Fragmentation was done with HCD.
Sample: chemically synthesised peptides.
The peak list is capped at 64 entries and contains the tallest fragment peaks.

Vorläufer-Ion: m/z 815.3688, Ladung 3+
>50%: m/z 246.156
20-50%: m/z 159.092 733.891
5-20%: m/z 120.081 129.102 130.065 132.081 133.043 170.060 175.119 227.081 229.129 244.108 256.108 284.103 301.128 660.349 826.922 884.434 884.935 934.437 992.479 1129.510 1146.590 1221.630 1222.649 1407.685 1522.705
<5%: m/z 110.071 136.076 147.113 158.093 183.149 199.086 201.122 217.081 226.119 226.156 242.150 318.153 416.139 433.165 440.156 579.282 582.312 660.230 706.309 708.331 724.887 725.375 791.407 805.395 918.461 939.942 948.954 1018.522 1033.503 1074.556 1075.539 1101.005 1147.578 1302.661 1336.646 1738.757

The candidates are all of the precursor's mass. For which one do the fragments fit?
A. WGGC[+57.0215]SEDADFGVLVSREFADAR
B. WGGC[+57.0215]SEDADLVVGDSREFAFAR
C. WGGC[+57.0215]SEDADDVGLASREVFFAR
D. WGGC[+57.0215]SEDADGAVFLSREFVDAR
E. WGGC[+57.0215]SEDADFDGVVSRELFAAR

Selected: A, WGGC[+57.0215]SEDADFGVLVSREFADAR.

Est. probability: 0.99
Peak labels:
120.08  imm. F
133.04  imm. C(cam)
158.09  y1-NH3
159.09  imm. W
175.12  y1
217.08  int(SE)
229.13  y2-NH3
244.11  b2
246.16  y2
301.13  b3
579.28  y5
582.31  y10^2+
660.35  y12^2+
708.33  y6
724.89  y13-H2O^2+
725.38  y13-NH3^2+
733.89  y13^2+
791.41  y14^2+
826.92  y15^2+
884.43  y16^2+
884.94  y16^2+ 13C
934.44  y8-NH3
939.94  y17-H2O^2+
948.95  y17^2+
992.48  y18^2+
1033.50  y9-NH3
1101.01  y20^2+
1129.51  y21^2+
1146.59  y10-NH3